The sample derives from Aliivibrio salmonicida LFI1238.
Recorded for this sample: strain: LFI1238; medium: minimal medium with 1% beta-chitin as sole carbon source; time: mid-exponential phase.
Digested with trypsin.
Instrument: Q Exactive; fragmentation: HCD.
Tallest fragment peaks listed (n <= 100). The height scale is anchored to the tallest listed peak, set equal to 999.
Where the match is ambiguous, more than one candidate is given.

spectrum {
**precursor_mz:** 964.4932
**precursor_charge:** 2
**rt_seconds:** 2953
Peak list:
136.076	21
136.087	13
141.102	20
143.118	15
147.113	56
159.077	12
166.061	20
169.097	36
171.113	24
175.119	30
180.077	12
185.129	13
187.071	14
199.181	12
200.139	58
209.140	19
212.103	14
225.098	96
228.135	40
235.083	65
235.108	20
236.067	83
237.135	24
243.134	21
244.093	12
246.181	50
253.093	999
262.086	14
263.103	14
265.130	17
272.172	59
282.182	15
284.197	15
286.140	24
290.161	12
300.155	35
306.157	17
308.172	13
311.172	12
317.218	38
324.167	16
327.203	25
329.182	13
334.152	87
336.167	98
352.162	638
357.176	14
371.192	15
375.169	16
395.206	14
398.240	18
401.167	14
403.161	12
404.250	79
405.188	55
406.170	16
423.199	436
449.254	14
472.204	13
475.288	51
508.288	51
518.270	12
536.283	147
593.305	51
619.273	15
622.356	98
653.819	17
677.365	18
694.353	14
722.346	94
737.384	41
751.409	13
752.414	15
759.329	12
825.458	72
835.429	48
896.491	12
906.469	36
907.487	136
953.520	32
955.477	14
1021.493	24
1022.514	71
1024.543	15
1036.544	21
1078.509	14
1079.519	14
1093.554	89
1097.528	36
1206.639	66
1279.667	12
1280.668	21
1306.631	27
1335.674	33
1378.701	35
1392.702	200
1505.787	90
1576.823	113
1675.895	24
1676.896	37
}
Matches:
1) DHVALGELADGLDFASAVK (prob. 0.99)
PTMs: none | Precursor mass error: +1.6 ppm | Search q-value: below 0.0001 | Protein match: Serine--tRNA ligase (serS, B6ENN5) | Residues: 140-158 | Observed mass: 1926.972 Da
Marked peaks:
253.093 b2
352.162 b3
423.199 b4
1392.702 y14
536.283 b5
907.487 y9
1576.823 y16
622.356 y6
225.098 a2
722.346 b7
1505.787 y15
1093.554 y11
334.152 b3-18
404.250 y4
1022.514 y10
1206.639 y12
235.083 b2-18
147.113 y1
405.188 b4-18
593.305 b6
475.288 y5
508.288 a5
246.181 y2
835.429 b8
737.384 y7
317.218 y3
1676.896 y17 isotope
906.469 b9
300.155 LGE internal
1335.674 y13
1306.631 b13
171.113 VA internal
286.140 DGL internal
237.135 HV internal
1675.895 y17
1021.493 b10
243.134 EL internal
235.108 DF-28 internal
209.140 HV-28 internal
653.819 b13^2+
324.167 a3
284.197 VAL internal
143.118 VA-28 internal
371.192 ALGE internal
263.103 DF internal
395.206 a4
694.353 a7
357.176 LADG internal
401.167 DGLD internal
1079.519 b11 isotope
187.071 GE internal
1078.509 b11
185.129 AL internal
329.182 ASAV internal
308.172 HVA internal
518.270 b5-18
244.093 ADG internal
159.077 AS internal
Probable second peptide in the scan: NIVAVASLNDKGTDIPAIYQEYIEPR (3+), giving y1 175.119, b2 228.135, y2 272.172, b3 327.203, b4 398.240, y5 677.365, y8 1097.528, y11 1378.701